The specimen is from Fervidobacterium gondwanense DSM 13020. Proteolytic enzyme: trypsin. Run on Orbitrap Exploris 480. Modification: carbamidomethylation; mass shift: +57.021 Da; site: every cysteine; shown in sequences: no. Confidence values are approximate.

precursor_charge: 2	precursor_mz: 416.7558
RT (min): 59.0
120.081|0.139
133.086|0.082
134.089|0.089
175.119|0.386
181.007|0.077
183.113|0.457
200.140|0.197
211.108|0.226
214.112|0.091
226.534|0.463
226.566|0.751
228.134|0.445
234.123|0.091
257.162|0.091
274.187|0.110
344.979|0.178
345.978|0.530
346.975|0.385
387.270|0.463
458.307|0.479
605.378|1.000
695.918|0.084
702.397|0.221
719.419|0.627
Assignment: LNFALVR [99%]
Modifications: none | Elemental formula: C39H65N11O9 | Monoisotopic mass: 831.4967 Da | Share of listed intensity explained: 57% | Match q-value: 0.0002 | Protein: Probable 2,3-bisphosphoglycerate-independent phosphoglycerate mutase (apgM, A0A1M7T5P0) | Species: Fervidobacterium gondwanense | Precursor neutral mass: 831.497 Da | Stretches of unproven order: none
Ions assigned: 120.081 immonium F | 175.119 y1 | 200.140 a2 | 211.108 b2-NH3 | 228.134 b2 | 257.162 y2-NH3 | 274.187 y2 | 387.270 y3 | 458.307 y4 | 605.378 y5 | 702.397 y6-NH3 | 719.419 y6